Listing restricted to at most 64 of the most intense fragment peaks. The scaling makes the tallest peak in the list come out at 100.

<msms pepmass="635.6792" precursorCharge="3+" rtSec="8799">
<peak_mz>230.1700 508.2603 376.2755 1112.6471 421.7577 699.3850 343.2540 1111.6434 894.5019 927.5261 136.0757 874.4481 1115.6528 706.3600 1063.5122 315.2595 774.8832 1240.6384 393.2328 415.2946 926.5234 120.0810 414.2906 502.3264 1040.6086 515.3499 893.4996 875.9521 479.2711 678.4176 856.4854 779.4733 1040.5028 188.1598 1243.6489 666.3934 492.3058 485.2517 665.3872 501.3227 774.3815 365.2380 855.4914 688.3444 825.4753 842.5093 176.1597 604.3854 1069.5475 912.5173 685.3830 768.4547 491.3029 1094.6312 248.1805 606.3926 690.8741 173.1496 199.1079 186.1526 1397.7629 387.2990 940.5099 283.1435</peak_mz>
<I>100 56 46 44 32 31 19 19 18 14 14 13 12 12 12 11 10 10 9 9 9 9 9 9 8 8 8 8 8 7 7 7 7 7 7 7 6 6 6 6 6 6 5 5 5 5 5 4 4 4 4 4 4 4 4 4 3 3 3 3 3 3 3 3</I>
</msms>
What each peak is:
ion	m/z
y1 +K(+229.16)	376.2755
y4 +FYR	842.5093
y4^2+	421.7577
y5^2+ +D	479.2711
y9	1397.7629
y9^2+	699.3850
b1 +(+229.16)-Y	393.2328
b2 +D	508.2603
b4 +PT	706.3600
b7 +IED	1063.5122
y2-17	515.3499
y3-17	678.4176
y4-17	825.4753
y5-17	940.5099
y6-17	1069.5475
y9-17^2+	690.8741
b4-18	688.3444
a1	365.2380
imm. F	120.0810
imm. Y	136.0757
tag ion	230.1700
Candidate peptides: {"(+229.16)-YDPTIEDFYRK(+229.16)": "99%"}
Formula: C83[13C]8H135N17[15N]2O25; Monoisotopic mass: 1904.0086 Da; Matched intensity: 51%; Bond coverage: 6 of 10; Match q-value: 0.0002

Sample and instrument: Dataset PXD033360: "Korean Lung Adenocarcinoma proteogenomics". This one is from Homo sapiens. Cryo-pulverized tissue lysed in 8 M urea, reduced, alkylated, LysC/trypsin digested, TMT 10-plex labelled, high-pH reversed-phase fractionated (24 fractions), nanoLC C18 50 cm, 180 min gradient, Q Exactive DDA HCD. Sample details: material: lung tissue; clinical group: never-smoker lung adenocarcinoma without EGFR or ALK alteration; extract: tryptic peptides, high-pH reversed-phase fraction, global proteome; fraction: 16. The sample was digested using trypsin. Instrument = Q Exactive; fragmentation = HCD.